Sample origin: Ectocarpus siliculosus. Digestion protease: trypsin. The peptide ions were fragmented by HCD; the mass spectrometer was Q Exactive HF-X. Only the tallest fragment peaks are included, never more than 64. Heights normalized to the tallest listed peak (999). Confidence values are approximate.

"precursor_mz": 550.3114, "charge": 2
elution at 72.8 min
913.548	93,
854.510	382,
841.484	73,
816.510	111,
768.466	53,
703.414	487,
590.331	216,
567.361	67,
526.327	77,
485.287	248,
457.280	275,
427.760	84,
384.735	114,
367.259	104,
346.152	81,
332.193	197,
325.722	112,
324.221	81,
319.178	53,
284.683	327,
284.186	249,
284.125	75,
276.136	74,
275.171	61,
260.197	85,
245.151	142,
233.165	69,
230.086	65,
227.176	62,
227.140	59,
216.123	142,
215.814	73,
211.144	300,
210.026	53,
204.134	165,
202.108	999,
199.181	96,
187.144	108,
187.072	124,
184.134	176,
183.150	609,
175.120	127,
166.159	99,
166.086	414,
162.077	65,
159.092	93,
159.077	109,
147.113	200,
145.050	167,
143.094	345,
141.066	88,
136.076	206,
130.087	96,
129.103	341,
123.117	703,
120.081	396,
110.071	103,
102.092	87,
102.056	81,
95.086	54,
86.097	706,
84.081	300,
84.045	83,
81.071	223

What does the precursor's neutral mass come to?
The neutral mass is 1098.608 Da, from (m/z − 1.00728) × 2.

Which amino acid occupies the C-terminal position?
That is lysine (K).

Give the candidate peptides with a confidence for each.
ADPIIGSWLK (prob. 99%)

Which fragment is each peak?
147.11 is y1 +K | 260.20 is y2 +L | 590.33 is y5 +GSW | 703.41 is y6 +I | 913.55 is y8 +PI | 457.28 is y8++ | 187.07 is b2 +AD | 284.13 is b3 +P | 129.10 is y1-H2O | 130.09 is y1-NH3 | 159.08 is a2 | 84.08 is Imm-K-NH3 | 86.10 is Imm-L/I | 159.09 is Imm-W

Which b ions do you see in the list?
b2 and b3.

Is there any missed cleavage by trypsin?
Zero missed sites.